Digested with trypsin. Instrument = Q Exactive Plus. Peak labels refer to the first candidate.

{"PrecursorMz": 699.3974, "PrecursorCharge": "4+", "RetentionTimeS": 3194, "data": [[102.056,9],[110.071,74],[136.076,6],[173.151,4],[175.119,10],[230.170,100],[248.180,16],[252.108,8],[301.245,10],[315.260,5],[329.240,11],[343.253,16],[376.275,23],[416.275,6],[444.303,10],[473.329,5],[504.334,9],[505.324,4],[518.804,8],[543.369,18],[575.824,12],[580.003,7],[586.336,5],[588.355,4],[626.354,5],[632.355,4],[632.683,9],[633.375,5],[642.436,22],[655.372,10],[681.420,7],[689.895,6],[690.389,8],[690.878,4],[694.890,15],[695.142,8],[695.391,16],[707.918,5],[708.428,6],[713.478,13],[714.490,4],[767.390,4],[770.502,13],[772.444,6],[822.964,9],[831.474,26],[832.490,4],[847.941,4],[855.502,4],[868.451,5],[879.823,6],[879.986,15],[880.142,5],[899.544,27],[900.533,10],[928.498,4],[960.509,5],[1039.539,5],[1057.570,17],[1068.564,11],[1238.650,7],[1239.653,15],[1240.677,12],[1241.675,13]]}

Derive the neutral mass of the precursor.
The m/z less the proton mass (1.00728), all multiplied by 4, is 2793.560 Da.

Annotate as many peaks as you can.
102.056 imm. E, 110.071 imm. H, 230.170 intact tag, 252.108 int. HN, 315.260 a1, 343.253 b1, 376.275 y1, 444.303 b2, 504.334 y2, 518.804 b8++, 543.369 b3, 575.824 b9++, 580.003 b12+++, 588.355 int. TEK(tmt), 626.354 b10++, 632.683 y12+++, 633.375 y3, 642.436 b4, 655.372 b14+++, 690.878 b11++, 694.890 precursor-H2O++++, 695.142 precursor-NH3++++, 695.391 precursor-NH3++++ M+1, 707.918 y8++, 713.478 b5, 770.502 b6, 772.444 y9++, 822.964 y10++, 831.474 y5, 879.986 y11++, 899.544 b7, 960.509 y6, 1057.570 y7, 1068.564 y15-NH3++

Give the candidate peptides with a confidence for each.
(tmt)-ITVVAGEHNTEK(tmt)PEPTEQK(tmt)
Match probability: 99%
Runners-up: none

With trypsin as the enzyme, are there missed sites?
None present.